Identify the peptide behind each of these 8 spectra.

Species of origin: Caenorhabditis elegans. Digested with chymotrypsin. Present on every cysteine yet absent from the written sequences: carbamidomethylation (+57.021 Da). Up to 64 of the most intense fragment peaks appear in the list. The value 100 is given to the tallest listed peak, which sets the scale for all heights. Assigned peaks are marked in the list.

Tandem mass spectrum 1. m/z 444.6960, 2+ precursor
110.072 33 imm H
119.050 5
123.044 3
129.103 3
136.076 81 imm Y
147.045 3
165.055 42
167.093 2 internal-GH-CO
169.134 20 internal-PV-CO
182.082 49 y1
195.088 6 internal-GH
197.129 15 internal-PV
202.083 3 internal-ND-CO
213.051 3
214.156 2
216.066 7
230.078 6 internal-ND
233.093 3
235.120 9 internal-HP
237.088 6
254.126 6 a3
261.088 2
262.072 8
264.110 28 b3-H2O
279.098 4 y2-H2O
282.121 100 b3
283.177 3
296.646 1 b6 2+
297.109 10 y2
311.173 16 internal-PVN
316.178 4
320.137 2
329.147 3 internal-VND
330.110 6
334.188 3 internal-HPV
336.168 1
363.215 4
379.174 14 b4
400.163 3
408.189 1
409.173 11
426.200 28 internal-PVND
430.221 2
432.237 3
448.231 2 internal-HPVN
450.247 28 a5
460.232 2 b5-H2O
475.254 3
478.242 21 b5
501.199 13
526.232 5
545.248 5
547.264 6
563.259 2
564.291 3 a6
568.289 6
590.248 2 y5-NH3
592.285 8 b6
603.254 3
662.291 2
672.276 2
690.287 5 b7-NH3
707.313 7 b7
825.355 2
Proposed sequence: SGHPVNDY
Posterior probability: 0.99
Other contenders: -
Chemical formula: C38H53N11O14
Species: Caenorhabditis elegans
Specificity: one end was not made by the enzyme
Order not shown by the fragments: S1-H3

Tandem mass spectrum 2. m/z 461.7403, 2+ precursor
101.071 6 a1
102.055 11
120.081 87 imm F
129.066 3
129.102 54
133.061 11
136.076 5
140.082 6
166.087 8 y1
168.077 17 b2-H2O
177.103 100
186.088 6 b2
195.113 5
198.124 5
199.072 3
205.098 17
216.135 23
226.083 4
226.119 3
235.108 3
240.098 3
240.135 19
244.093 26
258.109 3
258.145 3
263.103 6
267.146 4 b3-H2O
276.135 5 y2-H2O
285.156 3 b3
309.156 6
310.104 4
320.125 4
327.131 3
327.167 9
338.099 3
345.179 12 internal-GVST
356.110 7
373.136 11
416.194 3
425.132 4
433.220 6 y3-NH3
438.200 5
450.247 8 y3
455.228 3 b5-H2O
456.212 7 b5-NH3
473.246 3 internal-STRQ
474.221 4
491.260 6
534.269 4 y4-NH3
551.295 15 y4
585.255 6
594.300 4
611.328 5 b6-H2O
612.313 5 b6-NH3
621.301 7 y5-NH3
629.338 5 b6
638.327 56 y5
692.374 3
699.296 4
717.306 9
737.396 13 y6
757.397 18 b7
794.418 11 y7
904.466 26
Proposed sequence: QGVSTRQF
Posterior probability: 0.99
Other contenders: -
Chemical formula: C39H63N13O13
Species: Caenorhabditis elegans
Specificity: one end was not made by the enzyme
Order not shown by the fragments: none

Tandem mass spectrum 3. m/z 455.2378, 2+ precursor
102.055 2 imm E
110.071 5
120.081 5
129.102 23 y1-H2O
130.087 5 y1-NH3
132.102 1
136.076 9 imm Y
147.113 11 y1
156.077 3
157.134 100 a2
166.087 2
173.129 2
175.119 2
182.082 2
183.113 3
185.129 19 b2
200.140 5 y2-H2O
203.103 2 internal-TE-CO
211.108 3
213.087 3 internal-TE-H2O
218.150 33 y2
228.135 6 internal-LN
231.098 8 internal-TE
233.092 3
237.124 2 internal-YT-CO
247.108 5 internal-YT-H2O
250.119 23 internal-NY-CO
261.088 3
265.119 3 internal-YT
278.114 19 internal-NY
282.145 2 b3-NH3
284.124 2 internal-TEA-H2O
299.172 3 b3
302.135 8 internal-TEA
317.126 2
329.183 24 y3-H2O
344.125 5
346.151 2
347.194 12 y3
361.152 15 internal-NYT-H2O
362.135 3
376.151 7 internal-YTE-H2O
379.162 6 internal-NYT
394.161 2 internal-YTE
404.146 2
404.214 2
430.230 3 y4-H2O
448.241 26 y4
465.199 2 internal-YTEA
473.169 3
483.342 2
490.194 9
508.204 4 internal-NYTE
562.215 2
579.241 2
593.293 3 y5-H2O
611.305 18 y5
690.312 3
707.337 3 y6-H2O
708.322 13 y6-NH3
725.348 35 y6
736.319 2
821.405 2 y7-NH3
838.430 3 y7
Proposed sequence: ALNYTEAK
Posterior probability: 0.99
Other contenders: -
Chemical formula: C40H64N10O14
Species: Caenorhabditis elegans
Specificity: one end was not made by the enzyme
Order not shown by the fragments: none

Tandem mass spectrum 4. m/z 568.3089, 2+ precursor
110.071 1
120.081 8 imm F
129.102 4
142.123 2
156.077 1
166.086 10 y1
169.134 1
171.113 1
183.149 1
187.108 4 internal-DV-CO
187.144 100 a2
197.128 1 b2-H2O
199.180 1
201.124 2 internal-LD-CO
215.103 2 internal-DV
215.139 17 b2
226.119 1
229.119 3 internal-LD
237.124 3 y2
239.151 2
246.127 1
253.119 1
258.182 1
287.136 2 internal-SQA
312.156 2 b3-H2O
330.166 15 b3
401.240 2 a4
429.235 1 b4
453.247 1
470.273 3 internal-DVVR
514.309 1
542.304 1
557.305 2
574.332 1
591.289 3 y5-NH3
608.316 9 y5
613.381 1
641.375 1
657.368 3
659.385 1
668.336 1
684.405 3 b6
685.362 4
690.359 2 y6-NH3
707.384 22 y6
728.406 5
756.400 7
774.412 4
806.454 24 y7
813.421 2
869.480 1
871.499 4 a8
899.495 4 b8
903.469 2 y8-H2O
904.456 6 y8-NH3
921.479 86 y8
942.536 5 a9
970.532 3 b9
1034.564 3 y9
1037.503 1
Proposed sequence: TLDVVRSQAF
Posterior probability: 0.99
Other contenders: -
Chemical formula: C50H82N14O16
Species: Caenorhabditis elegans
Specificity: one end was not made by the enzyme
Order not shown by the fragments: S7-Q8

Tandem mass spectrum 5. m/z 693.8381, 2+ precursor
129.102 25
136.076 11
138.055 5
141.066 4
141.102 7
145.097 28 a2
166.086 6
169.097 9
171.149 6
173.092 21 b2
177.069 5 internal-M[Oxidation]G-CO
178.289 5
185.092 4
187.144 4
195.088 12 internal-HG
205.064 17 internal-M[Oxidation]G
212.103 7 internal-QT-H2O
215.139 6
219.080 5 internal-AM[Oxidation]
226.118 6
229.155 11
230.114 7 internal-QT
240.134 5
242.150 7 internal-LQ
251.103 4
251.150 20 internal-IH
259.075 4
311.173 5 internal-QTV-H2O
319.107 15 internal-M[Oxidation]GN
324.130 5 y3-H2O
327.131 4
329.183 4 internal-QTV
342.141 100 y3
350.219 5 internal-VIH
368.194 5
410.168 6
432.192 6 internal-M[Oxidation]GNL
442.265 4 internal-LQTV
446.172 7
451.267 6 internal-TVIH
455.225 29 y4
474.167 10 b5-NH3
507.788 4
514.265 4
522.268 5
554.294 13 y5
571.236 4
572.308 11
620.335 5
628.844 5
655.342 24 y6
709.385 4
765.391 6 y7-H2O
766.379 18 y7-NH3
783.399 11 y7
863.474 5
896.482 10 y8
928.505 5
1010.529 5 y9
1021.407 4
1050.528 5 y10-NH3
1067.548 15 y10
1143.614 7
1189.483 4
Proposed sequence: TAM[Oxidation]GNLQTVIHGE
Posterior probability: 0.99
Other contenders: -
Chemical formula: C57H95N17O21S
Species: Caenorhabditis elegans
Specificity: one end was not made by the enzyme
Order not shown by the fragments: T1-A2, H11-E13

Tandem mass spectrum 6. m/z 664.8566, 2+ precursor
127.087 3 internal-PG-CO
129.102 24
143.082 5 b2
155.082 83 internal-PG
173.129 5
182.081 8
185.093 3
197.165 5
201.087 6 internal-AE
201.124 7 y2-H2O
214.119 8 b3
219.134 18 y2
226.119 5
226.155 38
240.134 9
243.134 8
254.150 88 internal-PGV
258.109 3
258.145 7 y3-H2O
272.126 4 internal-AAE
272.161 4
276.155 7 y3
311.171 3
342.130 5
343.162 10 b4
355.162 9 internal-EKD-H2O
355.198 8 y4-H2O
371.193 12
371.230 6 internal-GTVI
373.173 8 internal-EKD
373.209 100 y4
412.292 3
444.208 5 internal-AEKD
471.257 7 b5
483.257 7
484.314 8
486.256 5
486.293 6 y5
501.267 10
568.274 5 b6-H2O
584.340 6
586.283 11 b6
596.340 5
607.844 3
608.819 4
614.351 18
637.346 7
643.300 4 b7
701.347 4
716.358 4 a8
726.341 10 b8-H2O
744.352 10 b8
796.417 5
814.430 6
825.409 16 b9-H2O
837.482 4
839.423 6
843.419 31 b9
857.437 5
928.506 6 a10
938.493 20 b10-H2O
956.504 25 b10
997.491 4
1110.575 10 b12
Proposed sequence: AAAEKDGTVIPGVT
Posterior probability: 0.99
Other contenders: -
Chemical formula: C57H97N15O21
Species: Caenorhabditis elegans
Specificity: one end was not made by the enzyme
Order not shown by the fragments: V13-T14

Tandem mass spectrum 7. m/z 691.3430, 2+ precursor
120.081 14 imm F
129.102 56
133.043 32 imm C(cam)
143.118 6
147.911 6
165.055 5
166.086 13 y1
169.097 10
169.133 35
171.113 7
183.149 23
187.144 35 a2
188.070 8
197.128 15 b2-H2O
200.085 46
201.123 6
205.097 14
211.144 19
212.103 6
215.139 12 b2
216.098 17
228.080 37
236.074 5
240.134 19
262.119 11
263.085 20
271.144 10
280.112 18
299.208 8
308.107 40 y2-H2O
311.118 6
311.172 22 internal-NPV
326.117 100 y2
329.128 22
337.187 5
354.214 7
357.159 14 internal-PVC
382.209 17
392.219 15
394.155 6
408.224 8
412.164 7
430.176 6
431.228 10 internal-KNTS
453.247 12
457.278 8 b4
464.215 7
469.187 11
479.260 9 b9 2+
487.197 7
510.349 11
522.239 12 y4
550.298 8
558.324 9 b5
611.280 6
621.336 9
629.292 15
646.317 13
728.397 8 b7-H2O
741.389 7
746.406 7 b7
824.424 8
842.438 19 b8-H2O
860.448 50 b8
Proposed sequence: TLKNTSTNPVCF
Posterior probability: 0.99
Other contenders: -
Chemical formula: C59H96N16O20S
Species: Caenorhabditis elegans
Specificity: one end was not made by the enzyme
Order not shown by the fragments: T1-L2, K3-N4, S6-T7

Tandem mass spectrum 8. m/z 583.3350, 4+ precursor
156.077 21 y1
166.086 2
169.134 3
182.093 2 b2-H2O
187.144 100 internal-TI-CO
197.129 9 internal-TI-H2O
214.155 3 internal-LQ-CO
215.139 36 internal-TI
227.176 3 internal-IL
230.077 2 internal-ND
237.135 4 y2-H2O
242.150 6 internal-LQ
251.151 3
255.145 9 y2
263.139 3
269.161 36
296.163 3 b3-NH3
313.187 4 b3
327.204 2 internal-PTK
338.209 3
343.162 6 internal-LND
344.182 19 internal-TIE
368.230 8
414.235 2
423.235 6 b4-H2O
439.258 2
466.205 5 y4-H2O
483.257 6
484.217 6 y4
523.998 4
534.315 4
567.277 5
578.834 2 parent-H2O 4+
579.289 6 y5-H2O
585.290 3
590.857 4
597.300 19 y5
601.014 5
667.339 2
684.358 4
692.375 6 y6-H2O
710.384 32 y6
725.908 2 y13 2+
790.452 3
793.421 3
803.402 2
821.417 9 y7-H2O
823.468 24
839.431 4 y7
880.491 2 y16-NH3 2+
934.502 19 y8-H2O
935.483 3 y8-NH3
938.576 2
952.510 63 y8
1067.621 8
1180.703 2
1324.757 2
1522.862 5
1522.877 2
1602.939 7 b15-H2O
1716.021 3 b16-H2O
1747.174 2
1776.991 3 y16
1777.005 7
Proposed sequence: QALQIPTKIARGTIEILNDVH
Posterior probability: 0.99
Other contenders: -
Chemical formula: C103H176N30O31
Species: Caenorhabditis elegans
Specificity: one end was not made by the enzyme
Order not shown by the fragments: Q1-L3, Q4-I5, P6-K8, I9-T13, N18-D19